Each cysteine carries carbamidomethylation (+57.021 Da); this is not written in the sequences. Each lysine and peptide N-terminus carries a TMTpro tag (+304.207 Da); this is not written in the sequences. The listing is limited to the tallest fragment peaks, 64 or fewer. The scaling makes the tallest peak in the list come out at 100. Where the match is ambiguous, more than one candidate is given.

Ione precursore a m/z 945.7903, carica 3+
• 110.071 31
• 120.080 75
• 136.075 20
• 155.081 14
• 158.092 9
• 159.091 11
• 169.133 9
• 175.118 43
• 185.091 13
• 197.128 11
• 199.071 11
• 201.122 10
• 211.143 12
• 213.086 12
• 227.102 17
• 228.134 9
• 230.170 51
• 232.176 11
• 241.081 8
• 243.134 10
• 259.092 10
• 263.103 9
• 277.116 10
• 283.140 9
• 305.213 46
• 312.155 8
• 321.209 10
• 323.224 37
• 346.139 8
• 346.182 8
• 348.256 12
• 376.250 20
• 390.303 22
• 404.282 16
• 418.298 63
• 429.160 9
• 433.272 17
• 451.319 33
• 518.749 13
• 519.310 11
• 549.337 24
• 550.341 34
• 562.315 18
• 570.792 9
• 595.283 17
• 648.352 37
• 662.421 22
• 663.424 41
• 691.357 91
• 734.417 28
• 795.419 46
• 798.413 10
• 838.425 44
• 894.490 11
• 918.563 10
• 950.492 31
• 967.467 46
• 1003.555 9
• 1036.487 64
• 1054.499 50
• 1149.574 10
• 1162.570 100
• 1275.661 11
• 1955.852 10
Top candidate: QEEFESIEEALPDTDVLYM[+15.9949]TR
Match probability: 90%
Formula: C117[13C]7H192N26[15N]2O45S
Error: -0.1 ppm
Intensity explained: 47%
Bond coverage: 8 of 20
Species: Mus musculus
Precursor neutral mass: 2834.349 Da
Fragment assignments: 120.080 imm F; 136.075 imm Y; 158.092 y1-NH3; 175.118 y1; 305.213 tag ion; 429.160 internal PDTD; 433.272 b1; 562.315 b2; 691.357 b3; 734.417 y6-CH4SO; 798.413 y6; 838.425 b4; 950.492 y8-CH4SO; 967.467 b5; 1036.487 b6-H2O; 1054.499 b6; 1149.574 b7-H2O; 1162.570 y10-CH4SO; 1275.661 y11-CH4SO

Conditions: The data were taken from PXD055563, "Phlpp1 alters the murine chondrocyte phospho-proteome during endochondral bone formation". Sample source (organism): Mus musculus. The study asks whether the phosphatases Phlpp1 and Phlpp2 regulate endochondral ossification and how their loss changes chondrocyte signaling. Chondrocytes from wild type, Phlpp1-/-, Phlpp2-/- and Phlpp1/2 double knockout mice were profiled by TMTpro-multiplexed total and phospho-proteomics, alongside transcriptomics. Sample details: material: chondrocytes; extract: total protein (unenriched); fraction: 10. Protease used: trypsin. What were the spectra measured on? Orbitrap Fusion Lumos.